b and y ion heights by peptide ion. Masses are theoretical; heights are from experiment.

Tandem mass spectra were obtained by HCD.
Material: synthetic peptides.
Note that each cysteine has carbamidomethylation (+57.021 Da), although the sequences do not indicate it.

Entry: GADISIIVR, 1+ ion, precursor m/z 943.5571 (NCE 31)
175.119 39 [y1]
244.093 5 [b3]
274.187 3 [y2]
357.177 7 [b4]
387.271 3 [y3]
444.209 12 [b5]
500.355 3 [y4]
557.293 16 [b6]
587.388 6 [y5]
670.377 6 [b7]
700.472 100 [y6]
815.499 4 [y7]

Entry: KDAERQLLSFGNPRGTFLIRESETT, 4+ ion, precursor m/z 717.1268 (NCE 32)
120.066 23 [y1]
221.113 11 [y2]
244.129 8 [b2]
300.659 3 [b5 2+]
364.688 7 [b6 2+]
421.230 25 [b7 2+]
477.772 23 [b8 2+]
521.288 7 [b9 2+]
594.822 2 [b10 2+]
680.354 3 [b12 2+]
713.380 72 [y19 3+]
728.369 2 [b6]
753.899 5 [y13 2+]
808.099 5 [y21 3+]
835.416 3 [y7]
839.431 18 [y15 2+]
841.453 5 [b7]
851.114 5 [y22 3+]
874.793 36 [y23 3+]
882.465 10 [b23 3+]
912.966 11 [y16 2+]
913.135 100 [y24 3+]
916.147 5 [b24 3+]
948.500 2 [y8]
956.482 46 [y17 2+]
1013.024 11 [y18 2+]
1069.566 2 [y19 2+]

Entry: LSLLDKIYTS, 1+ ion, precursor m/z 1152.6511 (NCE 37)
201.123 100 [b2]
314.207 88 [b3]
427.292 22 [b4]
542.318 32 [b5]
611.340 7 [y5]
670.413 22 [b6]
783.497 56 [b7]
946.561 7 [b8]

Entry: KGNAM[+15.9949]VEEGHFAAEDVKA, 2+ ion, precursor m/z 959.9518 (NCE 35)
186.124 4 [b2]
218.150 100 [y2]
300.167 13 [b3]
317.218 34 [y3]
371.204 19 [b4]
432.245 16 [y4]
518.239 9 [b5]
535.240 90 [b10 2+]
561.288 13 [y5]
608.774 57 [b11 2+]
617.308 10 [b6]
632.325 17 [y6]
644.293 56 [b12 2+]
679.812 26 [b13 2+]
703.362 16 [y7]
744.333 11 [b14 2+]
746.350 7 [b7]
801.846 91 [b15 2+]
850.430 16 [y8]
851.380 13 [b16 2+]
875.393 14 [b8]
915.428 9 [b17 2+]
932.414 21 [b9]
1044.511 10 [y10]
1069.473 17 [b10]
1173.553 9 [y11]
1302.596 10 [y12]
1358.616 6 [b13]

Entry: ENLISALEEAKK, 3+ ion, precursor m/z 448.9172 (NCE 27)
147.113 5 [y1]
244.093 7 [b2]
275.208 3 [y2]
302.669 1 [y5 2+]
346.245 5 [y3]
357.177 3 [b3]
359.211 17 [y6 2+]
394.729 15 [y7 2+]
438.245 100 [y8 2+]
475.287 10 [y4]
494.787 39 [y9 2+]
551.329 13 [y10 2+]
604.330 25 [y5]
608.351 2 [y11 2+]
717.414 23 [y6]
788.451 10 [y7]
875.483 24 [y8]
988.567 2 [y9]

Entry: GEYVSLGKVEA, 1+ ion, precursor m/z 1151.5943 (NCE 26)
350.135 8 [b3]
446.261 16 [y4]
449.203 5 [b4]
503.282 35 [y5]
536.235 7 [b5]
616.366 13 [y6]
649.319 15 [b6]
703.398 18 [y7]
706.341 14 [b7]
802.467 8 [y8]
834.436 17 [b8]
933.504 100 [b9]
965.530 10 [y9]
1062.547 47 [b10]

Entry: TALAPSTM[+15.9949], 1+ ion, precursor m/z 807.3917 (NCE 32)
166.053 6 [y1]
173.092 6 [b2]
267.101 21 [y2]
286.176 17 [b3]
354.133 7 [y3]
357.213 4 [b4]
451.186 100 [y4]
454.266 1 [b5]
522.223 14 [y5]